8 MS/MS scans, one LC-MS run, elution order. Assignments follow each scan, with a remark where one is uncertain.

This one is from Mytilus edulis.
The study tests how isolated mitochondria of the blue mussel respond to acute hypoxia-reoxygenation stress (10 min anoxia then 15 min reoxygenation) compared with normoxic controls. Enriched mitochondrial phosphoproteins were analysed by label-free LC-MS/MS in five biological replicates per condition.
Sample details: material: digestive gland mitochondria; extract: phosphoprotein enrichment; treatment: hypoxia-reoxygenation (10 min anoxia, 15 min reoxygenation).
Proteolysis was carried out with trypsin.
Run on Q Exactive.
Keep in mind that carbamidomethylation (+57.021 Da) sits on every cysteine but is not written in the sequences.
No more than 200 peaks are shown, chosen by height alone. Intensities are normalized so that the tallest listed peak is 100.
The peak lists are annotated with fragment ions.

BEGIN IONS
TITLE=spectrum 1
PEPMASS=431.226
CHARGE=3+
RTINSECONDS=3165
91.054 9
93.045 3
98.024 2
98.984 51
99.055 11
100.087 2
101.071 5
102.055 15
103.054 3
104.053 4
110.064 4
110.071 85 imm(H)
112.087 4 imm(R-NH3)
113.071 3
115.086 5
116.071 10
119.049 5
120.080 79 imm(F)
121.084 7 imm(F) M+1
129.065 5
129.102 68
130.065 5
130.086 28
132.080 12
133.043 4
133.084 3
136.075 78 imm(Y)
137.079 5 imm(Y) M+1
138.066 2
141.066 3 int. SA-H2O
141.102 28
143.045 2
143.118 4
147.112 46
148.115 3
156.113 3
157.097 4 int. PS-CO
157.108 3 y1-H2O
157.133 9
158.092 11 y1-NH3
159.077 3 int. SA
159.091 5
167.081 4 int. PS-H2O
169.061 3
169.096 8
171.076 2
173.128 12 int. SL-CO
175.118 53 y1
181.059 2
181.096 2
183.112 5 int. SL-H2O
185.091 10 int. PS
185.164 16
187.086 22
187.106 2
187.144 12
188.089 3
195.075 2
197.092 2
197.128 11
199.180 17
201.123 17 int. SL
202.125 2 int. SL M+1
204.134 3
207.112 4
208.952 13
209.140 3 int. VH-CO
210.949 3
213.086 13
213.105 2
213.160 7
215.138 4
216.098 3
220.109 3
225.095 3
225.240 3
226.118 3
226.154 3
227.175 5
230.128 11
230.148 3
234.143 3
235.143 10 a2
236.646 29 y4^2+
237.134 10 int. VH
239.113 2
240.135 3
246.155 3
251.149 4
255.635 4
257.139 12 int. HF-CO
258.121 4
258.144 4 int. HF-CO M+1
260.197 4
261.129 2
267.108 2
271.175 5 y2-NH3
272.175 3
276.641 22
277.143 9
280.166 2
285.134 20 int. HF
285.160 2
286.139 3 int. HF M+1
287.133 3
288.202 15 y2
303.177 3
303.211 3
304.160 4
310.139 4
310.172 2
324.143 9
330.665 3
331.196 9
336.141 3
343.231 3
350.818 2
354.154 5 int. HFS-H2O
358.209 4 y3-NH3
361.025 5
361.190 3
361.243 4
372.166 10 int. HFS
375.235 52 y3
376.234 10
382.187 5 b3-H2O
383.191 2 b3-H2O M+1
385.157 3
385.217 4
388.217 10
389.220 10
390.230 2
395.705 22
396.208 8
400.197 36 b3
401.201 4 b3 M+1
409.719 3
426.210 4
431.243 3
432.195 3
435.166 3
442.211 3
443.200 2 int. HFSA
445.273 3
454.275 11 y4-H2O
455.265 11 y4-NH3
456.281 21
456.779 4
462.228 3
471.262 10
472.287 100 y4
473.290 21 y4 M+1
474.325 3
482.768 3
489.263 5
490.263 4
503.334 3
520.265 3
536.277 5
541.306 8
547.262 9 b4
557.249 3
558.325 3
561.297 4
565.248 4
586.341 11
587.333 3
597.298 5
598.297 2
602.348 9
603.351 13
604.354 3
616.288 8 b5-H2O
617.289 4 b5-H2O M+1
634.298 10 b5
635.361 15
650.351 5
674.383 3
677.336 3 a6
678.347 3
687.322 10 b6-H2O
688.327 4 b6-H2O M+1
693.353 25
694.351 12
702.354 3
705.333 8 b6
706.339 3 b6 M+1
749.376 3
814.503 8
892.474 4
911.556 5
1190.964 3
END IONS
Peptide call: YVHFSANPSLR isolated at M+1
P(correct): 0.99

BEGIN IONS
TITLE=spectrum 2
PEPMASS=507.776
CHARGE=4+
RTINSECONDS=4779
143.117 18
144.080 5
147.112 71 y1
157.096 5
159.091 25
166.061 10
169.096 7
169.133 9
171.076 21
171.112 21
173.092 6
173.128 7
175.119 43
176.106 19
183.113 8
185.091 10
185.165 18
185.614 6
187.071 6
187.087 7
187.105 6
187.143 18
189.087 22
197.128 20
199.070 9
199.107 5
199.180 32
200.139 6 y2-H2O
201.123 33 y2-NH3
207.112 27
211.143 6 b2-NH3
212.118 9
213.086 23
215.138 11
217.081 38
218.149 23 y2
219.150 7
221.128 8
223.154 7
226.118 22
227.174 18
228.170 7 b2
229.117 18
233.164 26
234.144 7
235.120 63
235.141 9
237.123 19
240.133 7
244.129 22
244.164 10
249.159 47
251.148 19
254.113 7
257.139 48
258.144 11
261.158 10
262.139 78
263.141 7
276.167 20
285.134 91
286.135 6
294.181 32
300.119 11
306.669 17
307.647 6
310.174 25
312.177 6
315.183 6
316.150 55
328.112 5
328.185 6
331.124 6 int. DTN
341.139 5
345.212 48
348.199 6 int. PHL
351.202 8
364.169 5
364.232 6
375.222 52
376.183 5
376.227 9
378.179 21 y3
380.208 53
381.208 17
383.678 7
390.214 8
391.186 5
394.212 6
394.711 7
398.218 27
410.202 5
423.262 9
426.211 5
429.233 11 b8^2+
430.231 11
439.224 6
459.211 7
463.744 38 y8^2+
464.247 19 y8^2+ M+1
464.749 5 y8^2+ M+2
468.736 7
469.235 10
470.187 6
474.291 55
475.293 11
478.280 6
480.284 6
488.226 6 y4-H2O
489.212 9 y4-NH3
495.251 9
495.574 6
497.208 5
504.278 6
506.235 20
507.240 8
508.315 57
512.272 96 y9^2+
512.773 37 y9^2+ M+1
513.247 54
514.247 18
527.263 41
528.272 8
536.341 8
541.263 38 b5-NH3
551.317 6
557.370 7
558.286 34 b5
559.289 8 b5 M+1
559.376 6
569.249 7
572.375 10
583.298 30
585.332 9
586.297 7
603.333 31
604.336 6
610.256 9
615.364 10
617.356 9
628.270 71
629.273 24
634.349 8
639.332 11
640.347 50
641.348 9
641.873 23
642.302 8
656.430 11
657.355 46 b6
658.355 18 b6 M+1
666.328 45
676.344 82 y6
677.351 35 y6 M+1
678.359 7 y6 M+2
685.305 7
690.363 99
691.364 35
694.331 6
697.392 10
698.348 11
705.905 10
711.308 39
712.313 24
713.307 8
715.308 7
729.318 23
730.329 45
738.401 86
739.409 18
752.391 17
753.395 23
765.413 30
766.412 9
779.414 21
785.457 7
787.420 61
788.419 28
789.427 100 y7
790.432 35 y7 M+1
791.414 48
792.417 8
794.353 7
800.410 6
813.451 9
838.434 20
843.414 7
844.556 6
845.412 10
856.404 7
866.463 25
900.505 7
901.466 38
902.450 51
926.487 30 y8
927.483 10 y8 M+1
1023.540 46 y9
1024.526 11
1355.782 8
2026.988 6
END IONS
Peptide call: VKDTNVISFPHLGIQCAK isolated at M+1
P(correct): 0.99

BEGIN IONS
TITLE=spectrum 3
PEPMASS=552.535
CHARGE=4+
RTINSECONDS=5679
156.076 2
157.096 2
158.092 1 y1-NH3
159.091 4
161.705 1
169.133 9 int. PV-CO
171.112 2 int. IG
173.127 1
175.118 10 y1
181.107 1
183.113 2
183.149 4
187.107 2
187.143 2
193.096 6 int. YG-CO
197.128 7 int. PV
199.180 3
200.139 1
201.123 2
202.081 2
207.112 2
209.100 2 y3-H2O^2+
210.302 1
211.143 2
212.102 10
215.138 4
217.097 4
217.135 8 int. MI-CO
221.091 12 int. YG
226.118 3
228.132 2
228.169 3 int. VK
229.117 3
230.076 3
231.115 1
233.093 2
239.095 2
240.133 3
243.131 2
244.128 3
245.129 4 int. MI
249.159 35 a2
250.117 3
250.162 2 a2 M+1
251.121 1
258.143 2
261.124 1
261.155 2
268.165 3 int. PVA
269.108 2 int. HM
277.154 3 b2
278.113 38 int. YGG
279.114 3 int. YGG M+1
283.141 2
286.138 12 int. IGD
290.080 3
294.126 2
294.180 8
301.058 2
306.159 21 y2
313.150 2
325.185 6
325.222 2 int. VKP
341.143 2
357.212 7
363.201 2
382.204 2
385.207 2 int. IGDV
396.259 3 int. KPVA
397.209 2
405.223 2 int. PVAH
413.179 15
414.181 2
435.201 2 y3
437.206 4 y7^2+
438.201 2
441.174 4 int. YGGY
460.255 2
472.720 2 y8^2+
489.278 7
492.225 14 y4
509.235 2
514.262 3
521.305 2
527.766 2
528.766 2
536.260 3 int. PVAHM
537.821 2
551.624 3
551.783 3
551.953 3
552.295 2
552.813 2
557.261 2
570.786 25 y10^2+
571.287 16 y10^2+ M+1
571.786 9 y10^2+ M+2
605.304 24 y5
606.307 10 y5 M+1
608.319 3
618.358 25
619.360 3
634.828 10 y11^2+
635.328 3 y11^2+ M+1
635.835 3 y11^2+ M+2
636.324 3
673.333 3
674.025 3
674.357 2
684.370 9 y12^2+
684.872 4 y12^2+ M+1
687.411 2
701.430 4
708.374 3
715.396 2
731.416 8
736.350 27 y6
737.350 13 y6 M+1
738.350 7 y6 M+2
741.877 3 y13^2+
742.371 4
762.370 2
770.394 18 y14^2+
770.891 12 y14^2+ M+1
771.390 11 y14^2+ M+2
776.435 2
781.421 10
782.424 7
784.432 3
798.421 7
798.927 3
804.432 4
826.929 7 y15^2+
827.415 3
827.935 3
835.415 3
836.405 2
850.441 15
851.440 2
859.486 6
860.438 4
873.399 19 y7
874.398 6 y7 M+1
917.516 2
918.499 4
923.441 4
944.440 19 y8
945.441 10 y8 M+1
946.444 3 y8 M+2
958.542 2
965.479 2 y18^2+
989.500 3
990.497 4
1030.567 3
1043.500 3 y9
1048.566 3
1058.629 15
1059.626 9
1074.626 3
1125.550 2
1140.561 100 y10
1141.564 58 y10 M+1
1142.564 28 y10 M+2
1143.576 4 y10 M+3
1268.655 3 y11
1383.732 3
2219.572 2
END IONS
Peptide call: IYGGYIGDVKPVAHMIGEMR isolated at M+1
P(correct): 0.99

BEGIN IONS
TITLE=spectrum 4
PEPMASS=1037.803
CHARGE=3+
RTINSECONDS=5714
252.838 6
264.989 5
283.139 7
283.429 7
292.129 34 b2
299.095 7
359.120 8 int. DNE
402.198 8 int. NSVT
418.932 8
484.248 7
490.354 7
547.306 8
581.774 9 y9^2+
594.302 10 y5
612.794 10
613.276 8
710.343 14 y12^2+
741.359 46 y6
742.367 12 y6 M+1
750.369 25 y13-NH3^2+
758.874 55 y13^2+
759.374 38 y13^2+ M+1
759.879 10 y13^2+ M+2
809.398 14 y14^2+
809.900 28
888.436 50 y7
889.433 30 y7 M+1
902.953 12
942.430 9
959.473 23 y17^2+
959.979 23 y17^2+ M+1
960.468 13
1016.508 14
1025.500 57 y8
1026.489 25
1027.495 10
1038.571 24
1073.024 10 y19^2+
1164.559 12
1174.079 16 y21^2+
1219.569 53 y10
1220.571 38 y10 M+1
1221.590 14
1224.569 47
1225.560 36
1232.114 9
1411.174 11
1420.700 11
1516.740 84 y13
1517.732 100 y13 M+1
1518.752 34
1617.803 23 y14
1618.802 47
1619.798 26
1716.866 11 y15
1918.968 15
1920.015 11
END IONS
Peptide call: YQDNEDSN[Deamidated]NINSVTPSIGHHFFGTFNR
P(correct): 0.40
Runners-up: YQDNEDSNNINSVTPSIGHHFFGTFNR isolated at M+1 (0.35); YQDNEDSNN[Deamidated]INSVTPSIGHHFFGTFNR (0.05); YQDN[Deamidated]EDSNNINSVTPSIGHHFFGTFNR (0.05)
Either deamidation, or the instrument picked a heavier isotope.

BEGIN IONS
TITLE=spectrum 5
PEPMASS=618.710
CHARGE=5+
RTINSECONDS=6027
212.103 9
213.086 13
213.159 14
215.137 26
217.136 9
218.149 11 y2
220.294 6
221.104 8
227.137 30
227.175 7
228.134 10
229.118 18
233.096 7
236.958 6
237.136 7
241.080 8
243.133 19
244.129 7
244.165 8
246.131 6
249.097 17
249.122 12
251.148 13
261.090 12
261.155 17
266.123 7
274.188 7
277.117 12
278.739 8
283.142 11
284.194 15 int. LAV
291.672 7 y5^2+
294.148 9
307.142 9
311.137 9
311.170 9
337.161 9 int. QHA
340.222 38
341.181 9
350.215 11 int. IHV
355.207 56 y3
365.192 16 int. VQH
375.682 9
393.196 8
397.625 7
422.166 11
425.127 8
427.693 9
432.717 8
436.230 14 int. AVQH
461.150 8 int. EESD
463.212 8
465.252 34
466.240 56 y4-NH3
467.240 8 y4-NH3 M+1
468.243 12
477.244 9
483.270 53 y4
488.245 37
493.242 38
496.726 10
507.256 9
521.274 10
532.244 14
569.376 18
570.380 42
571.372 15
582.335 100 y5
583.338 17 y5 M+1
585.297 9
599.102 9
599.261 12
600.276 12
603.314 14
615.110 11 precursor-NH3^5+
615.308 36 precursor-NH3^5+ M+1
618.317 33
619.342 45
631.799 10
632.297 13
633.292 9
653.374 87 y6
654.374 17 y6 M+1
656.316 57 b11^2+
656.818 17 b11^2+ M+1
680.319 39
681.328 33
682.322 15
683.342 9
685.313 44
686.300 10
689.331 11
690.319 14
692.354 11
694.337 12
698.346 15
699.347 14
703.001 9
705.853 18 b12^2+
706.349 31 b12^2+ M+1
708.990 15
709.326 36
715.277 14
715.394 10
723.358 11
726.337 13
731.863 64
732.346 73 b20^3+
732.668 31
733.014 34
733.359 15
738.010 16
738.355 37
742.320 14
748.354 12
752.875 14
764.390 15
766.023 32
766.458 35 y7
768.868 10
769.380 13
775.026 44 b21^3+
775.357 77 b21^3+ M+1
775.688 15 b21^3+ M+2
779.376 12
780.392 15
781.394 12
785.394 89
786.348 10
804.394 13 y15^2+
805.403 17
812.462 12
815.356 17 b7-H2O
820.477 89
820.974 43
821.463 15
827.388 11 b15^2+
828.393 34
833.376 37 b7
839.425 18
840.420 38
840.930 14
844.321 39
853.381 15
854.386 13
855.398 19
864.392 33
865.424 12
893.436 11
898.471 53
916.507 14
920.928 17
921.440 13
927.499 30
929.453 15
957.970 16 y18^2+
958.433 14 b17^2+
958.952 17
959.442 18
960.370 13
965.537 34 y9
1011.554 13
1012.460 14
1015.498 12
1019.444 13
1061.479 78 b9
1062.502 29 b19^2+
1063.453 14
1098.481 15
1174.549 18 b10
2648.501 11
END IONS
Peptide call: KIMEESDIDIHVADGFDHAAQLAVQHAK isolated at M+1
P(correct): 0.99

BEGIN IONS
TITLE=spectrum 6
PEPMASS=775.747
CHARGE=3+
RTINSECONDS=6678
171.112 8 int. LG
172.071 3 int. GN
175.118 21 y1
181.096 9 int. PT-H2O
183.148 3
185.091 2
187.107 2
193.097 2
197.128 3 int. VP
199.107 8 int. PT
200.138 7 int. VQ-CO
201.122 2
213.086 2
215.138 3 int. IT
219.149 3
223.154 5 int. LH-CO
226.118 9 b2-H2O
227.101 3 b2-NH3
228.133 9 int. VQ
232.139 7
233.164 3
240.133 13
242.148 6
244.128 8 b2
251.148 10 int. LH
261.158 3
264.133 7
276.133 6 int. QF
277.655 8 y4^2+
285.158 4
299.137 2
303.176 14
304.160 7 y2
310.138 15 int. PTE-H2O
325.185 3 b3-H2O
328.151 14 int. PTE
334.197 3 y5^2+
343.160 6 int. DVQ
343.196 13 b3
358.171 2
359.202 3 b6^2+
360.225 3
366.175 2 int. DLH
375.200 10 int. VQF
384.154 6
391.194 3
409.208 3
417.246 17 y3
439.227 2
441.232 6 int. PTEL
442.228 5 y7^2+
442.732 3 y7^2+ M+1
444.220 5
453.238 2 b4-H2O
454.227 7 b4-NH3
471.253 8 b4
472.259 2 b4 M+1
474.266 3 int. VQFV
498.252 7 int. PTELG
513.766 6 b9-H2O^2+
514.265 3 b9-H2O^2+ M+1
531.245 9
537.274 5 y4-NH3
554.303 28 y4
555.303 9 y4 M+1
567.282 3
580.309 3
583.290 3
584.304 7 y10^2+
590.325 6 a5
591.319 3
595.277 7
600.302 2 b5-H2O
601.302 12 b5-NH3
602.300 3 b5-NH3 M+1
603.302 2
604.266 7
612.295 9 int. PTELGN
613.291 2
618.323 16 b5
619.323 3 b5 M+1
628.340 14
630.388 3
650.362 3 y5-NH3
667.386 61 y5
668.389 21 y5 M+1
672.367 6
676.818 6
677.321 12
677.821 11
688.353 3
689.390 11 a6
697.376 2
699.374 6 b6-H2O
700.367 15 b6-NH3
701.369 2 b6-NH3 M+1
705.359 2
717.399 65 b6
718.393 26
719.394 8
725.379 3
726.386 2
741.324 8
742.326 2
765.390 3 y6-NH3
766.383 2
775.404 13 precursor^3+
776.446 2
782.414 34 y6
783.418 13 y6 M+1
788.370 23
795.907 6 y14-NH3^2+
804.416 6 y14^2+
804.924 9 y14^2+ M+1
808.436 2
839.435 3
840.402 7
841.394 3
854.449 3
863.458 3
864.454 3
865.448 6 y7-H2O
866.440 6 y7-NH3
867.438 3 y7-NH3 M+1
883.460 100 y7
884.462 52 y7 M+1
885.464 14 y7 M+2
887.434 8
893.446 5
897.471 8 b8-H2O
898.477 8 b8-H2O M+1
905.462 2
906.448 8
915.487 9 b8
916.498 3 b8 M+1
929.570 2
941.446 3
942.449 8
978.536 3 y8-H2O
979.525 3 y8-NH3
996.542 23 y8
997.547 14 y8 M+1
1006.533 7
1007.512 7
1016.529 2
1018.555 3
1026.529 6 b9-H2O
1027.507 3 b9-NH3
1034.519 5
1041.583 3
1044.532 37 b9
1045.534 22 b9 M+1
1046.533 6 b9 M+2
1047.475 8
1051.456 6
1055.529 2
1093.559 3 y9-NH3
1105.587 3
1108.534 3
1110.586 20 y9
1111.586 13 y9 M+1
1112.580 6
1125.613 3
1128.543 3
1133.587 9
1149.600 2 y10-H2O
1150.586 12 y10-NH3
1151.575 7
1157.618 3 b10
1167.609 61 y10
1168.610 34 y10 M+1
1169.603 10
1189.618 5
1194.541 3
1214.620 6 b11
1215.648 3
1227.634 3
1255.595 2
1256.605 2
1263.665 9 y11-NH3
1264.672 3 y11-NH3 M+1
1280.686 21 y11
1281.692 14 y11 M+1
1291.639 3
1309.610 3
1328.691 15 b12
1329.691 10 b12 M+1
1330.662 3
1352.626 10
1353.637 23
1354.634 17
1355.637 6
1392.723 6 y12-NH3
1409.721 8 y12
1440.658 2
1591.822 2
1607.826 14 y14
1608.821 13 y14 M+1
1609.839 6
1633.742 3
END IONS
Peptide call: KDVQFVPTELGNITDLHLER isolated at M+1
P(correct): 0.99

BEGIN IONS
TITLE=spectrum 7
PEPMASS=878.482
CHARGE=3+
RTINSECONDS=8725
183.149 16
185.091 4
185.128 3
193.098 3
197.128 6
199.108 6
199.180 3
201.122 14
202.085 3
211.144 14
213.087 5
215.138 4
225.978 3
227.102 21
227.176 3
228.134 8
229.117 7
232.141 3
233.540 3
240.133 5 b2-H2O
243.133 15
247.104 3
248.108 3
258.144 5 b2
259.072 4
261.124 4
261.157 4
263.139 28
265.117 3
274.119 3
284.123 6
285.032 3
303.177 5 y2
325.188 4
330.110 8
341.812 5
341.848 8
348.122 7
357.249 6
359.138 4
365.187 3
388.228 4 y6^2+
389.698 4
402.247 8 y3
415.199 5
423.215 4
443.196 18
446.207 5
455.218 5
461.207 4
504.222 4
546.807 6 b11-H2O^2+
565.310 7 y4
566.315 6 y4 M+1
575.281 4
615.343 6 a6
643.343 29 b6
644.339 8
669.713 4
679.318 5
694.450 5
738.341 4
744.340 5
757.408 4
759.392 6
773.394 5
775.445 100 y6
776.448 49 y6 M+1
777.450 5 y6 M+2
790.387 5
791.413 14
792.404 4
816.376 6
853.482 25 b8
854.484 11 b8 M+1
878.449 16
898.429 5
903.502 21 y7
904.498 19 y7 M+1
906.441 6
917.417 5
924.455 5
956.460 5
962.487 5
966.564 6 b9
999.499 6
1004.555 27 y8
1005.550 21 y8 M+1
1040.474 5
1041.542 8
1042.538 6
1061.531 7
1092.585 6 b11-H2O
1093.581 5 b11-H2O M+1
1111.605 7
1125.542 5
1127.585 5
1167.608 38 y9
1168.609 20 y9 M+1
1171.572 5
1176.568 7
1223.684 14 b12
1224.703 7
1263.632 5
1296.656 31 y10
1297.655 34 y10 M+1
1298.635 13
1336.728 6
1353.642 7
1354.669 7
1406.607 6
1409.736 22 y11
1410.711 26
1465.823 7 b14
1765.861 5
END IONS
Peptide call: KENSALPILGSLIEYTQPLYVQR isolated at M+1
P(correct): 0.99

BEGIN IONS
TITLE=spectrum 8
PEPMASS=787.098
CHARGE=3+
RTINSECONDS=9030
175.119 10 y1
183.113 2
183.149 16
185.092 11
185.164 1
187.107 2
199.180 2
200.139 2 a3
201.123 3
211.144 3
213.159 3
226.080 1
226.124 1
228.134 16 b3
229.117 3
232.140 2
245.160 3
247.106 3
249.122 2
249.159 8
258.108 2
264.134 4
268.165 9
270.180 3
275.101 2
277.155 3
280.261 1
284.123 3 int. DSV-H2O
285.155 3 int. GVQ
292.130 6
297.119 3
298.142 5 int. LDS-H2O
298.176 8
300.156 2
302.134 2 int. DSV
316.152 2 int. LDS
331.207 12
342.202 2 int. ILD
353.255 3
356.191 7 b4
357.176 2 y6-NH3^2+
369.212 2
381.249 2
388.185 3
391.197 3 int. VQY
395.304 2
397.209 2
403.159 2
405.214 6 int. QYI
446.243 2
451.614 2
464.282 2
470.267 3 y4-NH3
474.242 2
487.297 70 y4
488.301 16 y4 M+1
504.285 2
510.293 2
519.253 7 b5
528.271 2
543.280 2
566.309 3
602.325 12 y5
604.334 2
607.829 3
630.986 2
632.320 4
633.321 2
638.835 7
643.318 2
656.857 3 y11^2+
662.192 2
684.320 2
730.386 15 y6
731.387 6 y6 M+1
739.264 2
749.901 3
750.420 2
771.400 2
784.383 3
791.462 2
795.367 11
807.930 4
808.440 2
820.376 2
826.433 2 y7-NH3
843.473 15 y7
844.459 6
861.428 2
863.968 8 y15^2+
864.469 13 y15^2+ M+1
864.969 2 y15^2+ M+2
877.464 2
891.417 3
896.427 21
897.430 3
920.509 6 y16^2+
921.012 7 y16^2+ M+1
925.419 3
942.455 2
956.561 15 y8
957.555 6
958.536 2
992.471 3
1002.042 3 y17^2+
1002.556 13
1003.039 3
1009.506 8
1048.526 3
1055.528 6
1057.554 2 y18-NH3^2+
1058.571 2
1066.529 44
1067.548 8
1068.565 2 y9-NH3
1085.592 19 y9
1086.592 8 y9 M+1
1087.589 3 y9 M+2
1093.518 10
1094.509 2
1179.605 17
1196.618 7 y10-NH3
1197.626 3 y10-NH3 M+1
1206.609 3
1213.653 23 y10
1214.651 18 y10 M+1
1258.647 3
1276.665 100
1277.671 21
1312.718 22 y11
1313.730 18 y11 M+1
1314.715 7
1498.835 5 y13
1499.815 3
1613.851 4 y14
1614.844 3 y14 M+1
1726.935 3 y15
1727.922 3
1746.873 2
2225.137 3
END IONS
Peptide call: AGVQYILDSVVQELLQDPSKR isolated at M+1
P(correct): 0.99